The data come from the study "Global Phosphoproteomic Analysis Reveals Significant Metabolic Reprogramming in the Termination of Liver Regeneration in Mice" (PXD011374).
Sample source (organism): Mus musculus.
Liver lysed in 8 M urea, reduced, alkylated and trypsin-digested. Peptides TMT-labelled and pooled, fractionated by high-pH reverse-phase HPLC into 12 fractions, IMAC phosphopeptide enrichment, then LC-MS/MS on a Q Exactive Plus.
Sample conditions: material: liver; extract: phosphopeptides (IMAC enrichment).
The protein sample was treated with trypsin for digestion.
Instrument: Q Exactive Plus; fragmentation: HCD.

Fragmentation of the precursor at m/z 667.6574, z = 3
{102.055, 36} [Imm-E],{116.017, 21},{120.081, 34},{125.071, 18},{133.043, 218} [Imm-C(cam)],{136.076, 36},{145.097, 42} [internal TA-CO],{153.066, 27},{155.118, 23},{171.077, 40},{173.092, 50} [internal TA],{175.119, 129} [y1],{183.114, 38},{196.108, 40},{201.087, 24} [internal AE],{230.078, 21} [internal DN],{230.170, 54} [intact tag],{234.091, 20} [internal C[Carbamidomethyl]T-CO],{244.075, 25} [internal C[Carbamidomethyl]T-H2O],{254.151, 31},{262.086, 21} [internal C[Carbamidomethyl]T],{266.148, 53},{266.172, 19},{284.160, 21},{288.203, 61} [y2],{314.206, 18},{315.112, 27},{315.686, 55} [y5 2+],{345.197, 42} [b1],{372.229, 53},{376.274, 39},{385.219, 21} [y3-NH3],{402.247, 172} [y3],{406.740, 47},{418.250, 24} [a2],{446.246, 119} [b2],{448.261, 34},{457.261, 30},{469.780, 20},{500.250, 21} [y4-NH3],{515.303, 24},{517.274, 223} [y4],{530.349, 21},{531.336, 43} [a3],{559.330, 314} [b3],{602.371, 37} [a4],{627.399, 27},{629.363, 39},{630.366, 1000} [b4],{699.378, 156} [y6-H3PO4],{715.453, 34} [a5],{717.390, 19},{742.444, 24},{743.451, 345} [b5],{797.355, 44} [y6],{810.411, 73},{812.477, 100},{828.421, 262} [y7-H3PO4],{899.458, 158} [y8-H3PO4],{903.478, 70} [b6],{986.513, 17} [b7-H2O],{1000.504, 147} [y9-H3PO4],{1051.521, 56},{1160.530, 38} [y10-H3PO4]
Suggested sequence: [TMT6plex]-DTIALC[Carbamidomethyl]TAES[Phospho]IDNLR
Match confidence: confident, 99%
Competing matches: none in contention
Precursor mass error: +0.8 ppm; Share of listed intensity explained: 79%; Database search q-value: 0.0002; Species: Mus musculus; Neutral mass: 1999.950 Da